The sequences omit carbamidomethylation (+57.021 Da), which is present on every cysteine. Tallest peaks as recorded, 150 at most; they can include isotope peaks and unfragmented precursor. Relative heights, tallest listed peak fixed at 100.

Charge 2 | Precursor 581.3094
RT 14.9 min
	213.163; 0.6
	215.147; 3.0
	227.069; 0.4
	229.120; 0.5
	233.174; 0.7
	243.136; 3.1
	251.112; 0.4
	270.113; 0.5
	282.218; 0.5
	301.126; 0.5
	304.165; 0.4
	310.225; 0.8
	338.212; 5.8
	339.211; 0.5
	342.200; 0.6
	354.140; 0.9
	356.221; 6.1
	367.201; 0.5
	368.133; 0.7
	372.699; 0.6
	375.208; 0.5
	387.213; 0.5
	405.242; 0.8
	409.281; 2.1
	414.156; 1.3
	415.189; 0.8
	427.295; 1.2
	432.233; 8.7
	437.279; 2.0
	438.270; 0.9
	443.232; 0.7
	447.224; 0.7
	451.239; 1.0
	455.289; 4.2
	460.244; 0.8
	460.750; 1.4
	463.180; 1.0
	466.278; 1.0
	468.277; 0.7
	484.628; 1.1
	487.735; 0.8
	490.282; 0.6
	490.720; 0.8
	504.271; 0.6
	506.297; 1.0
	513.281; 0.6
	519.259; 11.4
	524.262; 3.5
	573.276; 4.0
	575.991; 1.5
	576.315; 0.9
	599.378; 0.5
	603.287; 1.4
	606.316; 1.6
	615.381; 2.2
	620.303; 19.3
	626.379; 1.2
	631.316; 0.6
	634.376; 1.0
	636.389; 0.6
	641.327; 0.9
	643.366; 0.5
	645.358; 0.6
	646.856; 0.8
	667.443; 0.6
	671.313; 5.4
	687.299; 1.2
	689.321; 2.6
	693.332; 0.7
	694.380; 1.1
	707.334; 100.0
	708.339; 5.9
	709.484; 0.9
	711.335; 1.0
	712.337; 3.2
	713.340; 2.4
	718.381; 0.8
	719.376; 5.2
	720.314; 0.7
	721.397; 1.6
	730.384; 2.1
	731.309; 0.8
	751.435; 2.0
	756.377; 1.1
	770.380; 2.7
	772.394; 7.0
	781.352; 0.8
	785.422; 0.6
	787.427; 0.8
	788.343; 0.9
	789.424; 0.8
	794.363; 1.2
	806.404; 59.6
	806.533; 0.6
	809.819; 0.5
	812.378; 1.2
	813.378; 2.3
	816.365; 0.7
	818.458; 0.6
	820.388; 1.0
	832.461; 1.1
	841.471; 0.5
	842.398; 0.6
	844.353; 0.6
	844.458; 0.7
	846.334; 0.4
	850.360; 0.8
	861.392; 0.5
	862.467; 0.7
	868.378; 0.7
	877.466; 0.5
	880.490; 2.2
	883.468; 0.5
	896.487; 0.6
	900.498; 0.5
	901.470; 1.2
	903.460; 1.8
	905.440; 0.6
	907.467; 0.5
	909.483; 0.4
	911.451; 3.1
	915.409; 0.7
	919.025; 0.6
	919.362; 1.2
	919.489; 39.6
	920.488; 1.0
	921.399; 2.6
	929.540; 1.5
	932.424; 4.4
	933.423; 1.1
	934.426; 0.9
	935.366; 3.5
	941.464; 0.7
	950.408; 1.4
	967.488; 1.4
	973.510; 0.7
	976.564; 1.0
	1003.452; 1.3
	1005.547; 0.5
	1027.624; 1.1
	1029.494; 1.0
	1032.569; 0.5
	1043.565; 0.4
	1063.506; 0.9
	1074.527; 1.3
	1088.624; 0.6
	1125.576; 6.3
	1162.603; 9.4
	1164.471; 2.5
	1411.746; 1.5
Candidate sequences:
#1 EILVSTSGAER, almost certain, 99%
Formula: C48H84N14O19; Theoretical neutral mass: 1160.6037 Da; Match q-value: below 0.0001; Precursor neutral mass: 1160.604 Da; Order taken from the database: S7-G8, E10-R11
Peak assignments: int LV at 213.163, b2 at 243.136, y2 at 304.165, b3-H2O at 338.212, b3 at 356.221, a4 at 427.295, b4-H2O at 437.279, y9-H2O++ at 451.239, b4 at 455.289, y9++ at 460.244, y5 at 519.259, y6 at 620.303, b6 at 643.366, y7-H2O at 689.321, y7 at 707.334, y7 isotope at 708.339, b8 at 787.427, y8 at 806.404, y9-H2O at 901.470, y9 at 919.489, y9 isotope at 920.488, y10 at 1032.569

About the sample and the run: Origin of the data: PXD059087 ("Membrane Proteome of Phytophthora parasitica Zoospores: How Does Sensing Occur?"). Biological source: Phytophthora nicotianae. The sample: material: zoospore flagella membrane fraction; time: zoospore stage; medium: V8 liquid medium, then 2% water agar for 7 days, zoospores released in water; extract: membrane-enriched (Mem-PER), SDS-PAGE gel band in-gel tryptic digest. Proteolysis was carried out with trypsin. Spectra were acquired on timsTOF Pro.